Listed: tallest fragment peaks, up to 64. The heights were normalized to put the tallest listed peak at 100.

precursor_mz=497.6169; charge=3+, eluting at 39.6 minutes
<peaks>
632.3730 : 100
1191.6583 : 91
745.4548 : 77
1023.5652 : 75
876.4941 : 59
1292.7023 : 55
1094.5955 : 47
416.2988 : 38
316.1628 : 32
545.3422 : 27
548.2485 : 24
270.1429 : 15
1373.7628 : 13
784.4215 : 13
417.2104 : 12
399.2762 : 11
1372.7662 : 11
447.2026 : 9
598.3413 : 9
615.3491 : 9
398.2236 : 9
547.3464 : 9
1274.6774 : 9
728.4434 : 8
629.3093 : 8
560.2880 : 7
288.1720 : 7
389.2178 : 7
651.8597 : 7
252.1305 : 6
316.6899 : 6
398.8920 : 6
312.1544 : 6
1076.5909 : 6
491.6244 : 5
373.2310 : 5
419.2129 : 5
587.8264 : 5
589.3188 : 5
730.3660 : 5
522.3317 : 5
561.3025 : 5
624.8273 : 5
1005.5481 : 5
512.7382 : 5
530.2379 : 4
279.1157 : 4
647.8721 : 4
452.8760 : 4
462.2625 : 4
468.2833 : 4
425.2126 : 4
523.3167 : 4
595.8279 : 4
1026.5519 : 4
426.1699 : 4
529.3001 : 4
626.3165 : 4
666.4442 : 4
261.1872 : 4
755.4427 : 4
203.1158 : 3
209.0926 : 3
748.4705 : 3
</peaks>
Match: VVTPAFMISELKR
How sure: 0.99
Chemical formula: C68H115N17O18S; Calculated monoisotopic mass: 1489.8327 Da; Precursor error: -2.5 ppm; Bond coverage: 9 of 12; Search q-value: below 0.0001; Precursor neutral mass: 1489.829 Da; Order not shown by the fragments: L11-R13
Peak labels: 270.1429 -> int(TPA); 279.1157 -> int(FM); 316.1628 -> int(PAF); 316.6899 -> y_5^2; 373.2310 -> y_6^2; 399.2762 -> y_3-17; 416.2988 -> y_3; 417.2104 -> int(TPAF); 447.2026 -> int(PAFM); 468.2833 -> b_5; 545.3422 -> y_4; 560.2880 -> int(PAFMI); 587.8264 -> y_10-17^2; 615.3491 -> b_6; 632.3730 -> y_5; 745.4548 -> y_6; 876.4941 -> y_7; 1005.5481 -> y_8-18; 1023.5652 -> y_8; 1076.5909 -> y_9-18; 1094.5955 -> y_9; 1191.6583 -> y_10; 1274.6774 -> y_11-18; 1292.7023 -> y_11; 1373.7628 -> y_12-18

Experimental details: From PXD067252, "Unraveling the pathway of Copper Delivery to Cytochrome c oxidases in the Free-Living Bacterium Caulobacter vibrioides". Source species: Caulobacter vibrioides NA1000. The sample: strain: NA1000; material: whole cells. Digestion protease: trypsin. MS/MS acquired on timsTOF Pro.